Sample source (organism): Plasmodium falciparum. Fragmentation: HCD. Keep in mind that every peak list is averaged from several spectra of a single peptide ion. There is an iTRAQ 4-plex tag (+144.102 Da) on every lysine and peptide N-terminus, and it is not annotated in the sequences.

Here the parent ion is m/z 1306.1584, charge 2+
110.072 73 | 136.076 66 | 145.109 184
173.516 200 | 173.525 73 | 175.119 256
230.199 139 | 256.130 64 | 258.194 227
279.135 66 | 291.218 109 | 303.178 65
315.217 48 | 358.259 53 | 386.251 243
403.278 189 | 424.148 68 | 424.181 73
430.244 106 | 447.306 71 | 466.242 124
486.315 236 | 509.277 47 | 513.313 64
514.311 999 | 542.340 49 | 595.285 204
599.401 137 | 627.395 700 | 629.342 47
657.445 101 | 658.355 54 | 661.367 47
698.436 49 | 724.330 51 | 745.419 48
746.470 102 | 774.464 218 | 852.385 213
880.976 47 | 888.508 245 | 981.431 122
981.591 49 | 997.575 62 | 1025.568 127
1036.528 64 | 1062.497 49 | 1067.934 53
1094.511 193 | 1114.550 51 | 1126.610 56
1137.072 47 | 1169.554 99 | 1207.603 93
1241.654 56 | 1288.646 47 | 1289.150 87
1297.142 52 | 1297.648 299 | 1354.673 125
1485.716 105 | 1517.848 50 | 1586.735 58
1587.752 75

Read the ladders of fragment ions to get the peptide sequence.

Given a precursor m/z of 1306.1584 and a charge of 2+, the neutral mass equals 2610.302 Da.

y ladder, starting at 19.018 for water plus a proton, read from the C-terminus:
y1 175.119: +156.101 = R
y2 303.178: +128.059 = Q
y3 466.242: +163.064 = Y
y4 595.285: +129.043 = E
y5 724.330: +129.045 = E
y6 852.385: +128.055 = Q
y7 981.431: +129.046 = E
y8 1094.511: +113.080 = L/I
y9 1207.603: +113.092 = L/I
y10 1354.673: +147.070 = F
y11 1485.716: +131.043 = M
From the last y ion to the intact peptide (MH+): 1125.59 = a gap of unknown composition

Start at 1.007 (a proton) and follow the b series from the N-terminus:
b1 258.194: +257.187 = L/I with the terminal +144.10
b2 386.251: +128.057 = Q
b3 514.311: +128.060 = Q
b4 627.395: +113.084 = L/I
b5 774.464: +147.069 = F
b6 888.508: +114.044 = N
b7 1025.568: +137.060 = H
b8 1126.610: +101.042 = T

The peptide assignment is LQQLFNHTMFILEQEEYQR, for which the calculated mass is 2610.302 Da. These steps cannot tell L from I.

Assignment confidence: 99%
Matched peaks: 514.31 [b3+], 627.40 [b4+], 1297.65 [precursor-NH3++], 175.12 [y1+], 888.51 [b6+], 386.25 [b2+], 486.32 [a3+], 258.19 [b1+], 774.46 [b5+], 852.39 [y6+], 595.29 [y4+], 1094.51 [y8+], 145.11 [whole tag], 230.20 [a1+], 599.40 [a4+], 1025.57 [b7+], 1354.67 [y10+], 466.24 [y3+], 981.43 [y7+], 1485.72 [y11+], 746.47 [a5+], 1207.60 [y9+], 1587.75 [y12+ isotope], 110.07 [imm(H)], 136.08 [imm(Y)], 303.18 [y2+], 997.58 [a7+], 1586.74 [y12+], 1126.61 [b8+], 358.26 [a2+], 1297.14 [precursor-H2O++], 724.33 [y5+]